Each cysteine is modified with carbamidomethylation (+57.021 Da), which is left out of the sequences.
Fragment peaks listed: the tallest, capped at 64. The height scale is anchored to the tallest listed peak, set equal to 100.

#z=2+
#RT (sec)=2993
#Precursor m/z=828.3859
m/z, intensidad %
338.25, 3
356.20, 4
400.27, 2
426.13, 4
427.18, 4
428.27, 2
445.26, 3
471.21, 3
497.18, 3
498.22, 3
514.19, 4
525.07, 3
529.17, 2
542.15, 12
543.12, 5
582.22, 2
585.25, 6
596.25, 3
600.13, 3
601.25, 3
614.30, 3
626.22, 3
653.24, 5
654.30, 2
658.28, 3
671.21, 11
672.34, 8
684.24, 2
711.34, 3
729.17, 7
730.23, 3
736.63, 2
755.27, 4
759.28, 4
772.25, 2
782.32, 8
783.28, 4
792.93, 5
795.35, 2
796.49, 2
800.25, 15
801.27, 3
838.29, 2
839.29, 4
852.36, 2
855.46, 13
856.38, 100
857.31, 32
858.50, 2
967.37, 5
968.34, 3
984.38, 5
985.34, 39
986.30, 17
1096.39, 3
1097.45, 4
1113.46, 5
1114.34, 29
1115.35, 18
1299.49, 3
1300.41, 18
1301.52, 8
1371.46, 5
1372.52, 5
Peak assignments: y6+ 585.25, y8+ 759.28, y9+ 856.38, y10+ 985.34, y11+ 1114.34, y12+ 1300.41, y13+ 1371.46, y16++ 792.93, b5+ 356.20, b6+ 542.15, b7+ 671.21, b8+ 800.25, b10+ 984.38, b14+ 1299.49, y9-H2O+ 838.29, y9-NH3+ 839.29, y10-H2O+ 967.37, y11-H2O+ 1096.39, y11-NH3+ 1097.45, b7-H2O+ 653.24, b8-H2O+ 782.32, a6+ 514.19, a8+ 772.25, a15+ 1372.52, b6+ isotope 543.12, b8-H2O+ isotope 783.28, b8+ isotope 801.27, y9+ isotope 857.31, y10+ isotope 986.30, y11+ isotope 1115.35, y12+ isotope 1301.52
Possible sequences:
* AAAAAWEEPSSGNGTAR(+10) 0.99
PTMs: a heavy SILAC label on R17 | Elemental formula: C62[13C]6H104N18[15N]4O26 | Monoisotopic mass: 1654.7575 Da | Intensity explained: 77% | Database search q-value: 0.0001 | Measured neutral mass: 1654.757 Da

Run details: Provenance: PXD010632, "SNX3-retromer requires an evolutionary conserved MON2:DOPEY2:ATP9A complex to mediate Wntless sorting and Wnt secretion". The sample comes from Homo sapiens. Recorded for this sample: strain: RPE-1; material: cell lysate; extract: GFP nanotrap immunoprecipitation; silac channels: GFP (light), GFP-SNX3 (medium), GFP-SNX12 (heavy). The digest was prepared with trypsin. How were the spectra acquired? On LTQ Orbitrap Velos, using CID. Fragment masses are of low resolution, good to about 0.5 m/z.